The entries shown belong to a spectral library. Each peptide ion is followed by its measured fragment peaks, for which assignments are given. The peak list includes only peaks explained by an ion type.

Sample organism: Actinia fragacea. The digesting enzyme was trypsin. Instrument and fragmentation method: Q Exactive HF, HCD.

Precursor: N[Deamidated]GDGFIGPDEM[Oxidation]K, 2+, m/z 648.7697
102.055; 204 (E immonium)
104.052; 112 (M immonium)
120.080; 709 (F immonium)
129.102; 430 (y1-H2O)
147.112; 215 (y1)
173.055; 195 (b2)
288.081; 175 (b3)
294.147; 175 (y2)
320.123; 198 (DGF internal)
345.101; 192 (b4)
403.194; 172 (y7^2+)
464.175; 378 (a5)
474.159; 146 (b5-H2O)
492.169; 319 (b5)
628.290; 623 (y6-CH4SO)
635.268; 263 (y5)
692.287; 999 (y6)
741.372; 325 (y7-CH4SO)
805.371; 524 (y7)
Reliability: very high

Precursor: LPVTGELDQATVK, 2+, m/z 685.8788
101.071; 66 (Q immonium)
129.102; 175 (y1-H2O)
130.086; 91 (y1-NH3)
147.112; 218 (y1)
169.133; 483 (PV-CO internal)
173.128; 70 (VT-CO internal)
183.148; 344 (a2)
197.128; 296 (PV internal)
201.123; 177 (VT internal)
211.143; 595 (b2)
229.117; 104 (LD internal)
229.154; 65 (y2-NH3)
246.180; 68 (y2)
280.164; 84 (PVT-H2O internal)
298.175; 231 (PVT internal)
310.211; 131 (b3)
347.227; 89 (y3)
355.195; 64 (PVTG internal)
411.257; 99 (b4)
418.264; 91 (y4)
546.323; 127 (y5)
620.329; 157 (y12-H2O^2+)
629.334; 450 (y12^2+)
661.351; 126 (y6)
774.433; 151 (y7)
903.473; 81 (y8)
960.494; 463 (y9)
1043.530; 73 (y10-H2O)
1061.542; 999 (y10)
1160.609; 389 (y11)
1257.660; 69 (y12)
Reliability: very high

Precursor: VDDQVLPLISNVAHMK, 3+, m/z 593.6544
101.071; 115 (Q immonium)
110.071; 72 (H immonium)
147.112; 60 (y1)
183.148; 335 (LP-CO internal)
185.164; 69 (VL-CO internal)
187.107; 273 (a2)
200.139; 67 (QV-CO internal)
209.102; 59 (AH internal)
211.143; 306 (LP internal)
213.159; 71 (VL internal)
215.102; 285 (b2)
228.133; 64 (QV internal)
231.060; 62 (DD internal)
244.092; 394 (DQ internal)
269.106; 72 (HM internal)
278.152; 103 (y2)
324.226; 97 (LPL internal)
330.128; 78 (b3)
341.217; 67 (QVL internal)
343.160; 338 (DQV internal)
359.118; 371 (DDQ internal)
415.210; 186 (y3)
430.191; 97 (a4)
440.175; 68 (b4-H2O)
458.186; 410 (b4)
486.247; 212 (y4)
555.308; 407 (y10^2+)
557.255; 171 (b5)
585.315; 85 (y5)
611.847; 81 (y11^2+)
670.335; 167 (b6)
699.359; 120 (y6)
767.385; 76 (b7)
786.389; 694 (y7)
881.468; 66 (y8-H2O)
899.471; 427 (y8)
1012.553; 147 (y9)
1109.608; 999 (y10)
1222.693; 135 (y11)
Reliability: very high

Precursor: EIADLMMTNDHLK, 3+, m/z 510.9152
102.055; 233 (a1)
104.053; 648 (M immonium)
110.072; 222 (H immonium)
129.103; 353 (y1-H2O)
130.087; 256 (y1-NH3)
147.113; 392 (y1)
215.139; 999 (a2)
225.124; 246 (b2-H2O)
243.134; 145 (b2)
260.197; 117 (y2)
296.161; 126 (b3-H2O)
300.156; 524 (IAD internal)
360.159; 99 (DLM internal)
397.255; 220 (y3)
411.187; 217 (b4-H2O)
429.712; 99 (y7^2+)
495.232; 151 (y8^2+)
626.325; 233 (y5)
727.373; 846 (y6)
840.402; 188 (y7-H2O)
858.413; 938 (y7)
989.453; 445 (y8)
Reliability: very high

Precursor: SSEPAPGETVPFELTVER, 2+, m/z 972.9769
102.055; 45 (E immonium)
141.101; 47 (PA-CO internal)
157.060; 35 (b2-H2O)
169.096; 95 (PA internal)
175.070; 36 (b2)
175.118; 51 (y1)
227.101; 56 (EP internal)
280.164; 52 (TVP-H2O internal)
284.122; 133 (PGE internal)
286.102; 88 (b3-H2O)
298.175; 59 (TVP internal)
304.112; 51 (b3)
383.153; 28 (b4-H2O)
385.169; 94 (SEPA internal)
401.165; 57 (b4)
444.207; 29 (a5)
452.211; 37 (PAPGE internal)
454.190; 29 (b5-H2O)
472.201; 72 (b5)
484.237; 131 (PGETV internal)
504.275; 48 (y4)
617.356; 43 (y5)
728.369; 33 (y13-H2O^2+)
737.378; 319 (y13^2+)
772.894; 39 (y14^2+)
821.422; 107 (y15^2+)
990.519; 999 (y8)
1089.585; 118 (y9)
1190.635; 162 (y10)
1319.680; 48 (y11)
1376.699; 82 (y12)
1473.750; 589 (y13)
1544.799; 49 (y14)
1641.838; 65 (y15)
Reliability: very high